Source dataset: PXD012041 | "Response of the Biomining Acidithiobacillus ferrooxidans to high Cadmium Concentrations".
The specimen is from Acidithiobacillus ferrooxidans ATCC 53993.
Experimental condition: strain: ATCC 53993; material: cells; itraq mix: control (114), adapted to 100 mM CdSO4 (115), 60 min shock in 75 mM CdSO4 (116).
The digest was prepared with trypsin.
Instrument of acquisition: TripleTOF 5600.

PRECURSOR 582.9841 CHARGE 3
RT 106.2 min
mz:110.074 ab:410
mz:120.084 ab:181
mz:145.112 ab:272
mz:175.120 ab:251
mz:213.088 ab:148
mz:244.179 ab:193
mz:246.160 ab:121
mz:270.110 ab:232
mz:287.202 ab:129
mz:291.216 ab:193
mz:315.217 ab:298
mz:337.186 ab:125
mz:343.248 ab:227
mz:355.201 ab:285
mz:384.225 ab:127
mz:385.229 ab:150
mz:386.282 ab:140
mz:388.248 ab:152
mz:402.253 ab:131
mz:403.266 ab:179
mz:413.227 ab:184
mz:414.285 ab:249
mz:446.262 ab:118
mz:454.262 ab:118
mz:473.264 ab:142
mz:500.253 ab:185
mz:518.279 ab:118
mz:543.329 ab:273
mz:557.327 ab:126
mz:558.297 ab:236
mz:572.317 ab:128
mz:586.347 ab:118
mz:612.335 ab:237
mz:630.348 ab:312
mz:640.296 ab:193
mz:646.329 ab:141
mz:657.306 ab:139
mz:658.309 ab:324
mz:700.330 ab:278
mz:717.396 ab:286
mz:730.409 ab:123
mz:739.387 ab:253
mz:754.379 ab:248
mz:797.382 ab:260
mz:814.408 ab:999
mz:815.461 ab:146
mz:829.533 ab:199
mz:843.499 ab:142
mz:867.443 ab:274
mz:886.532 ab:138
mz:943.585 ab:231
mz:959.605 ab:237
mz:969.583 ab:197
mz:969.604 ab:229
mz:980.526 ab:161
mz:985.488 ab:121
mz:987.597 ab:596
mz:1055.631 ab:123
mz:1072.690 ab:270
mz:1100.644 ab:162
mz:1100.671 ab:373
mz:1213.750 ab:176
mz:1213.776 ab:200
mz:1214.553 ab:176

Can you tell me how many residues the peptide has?
15 residues in total.

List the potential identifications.
1) (itraq4)-GLVESHLQGFGFGVR - 99%

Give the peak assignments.
175.120	y1
739.387	y7
867.443	y8
980.526	y9
315.217	b2
414.285	b3
543.329	b4
630.348	b5
518.279	y5-NH3
386.282	a3
110.074	immonium H

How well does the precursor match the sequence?
Using the theoretical m/z of 582.9851, one obtains an error of -1.7 ppm.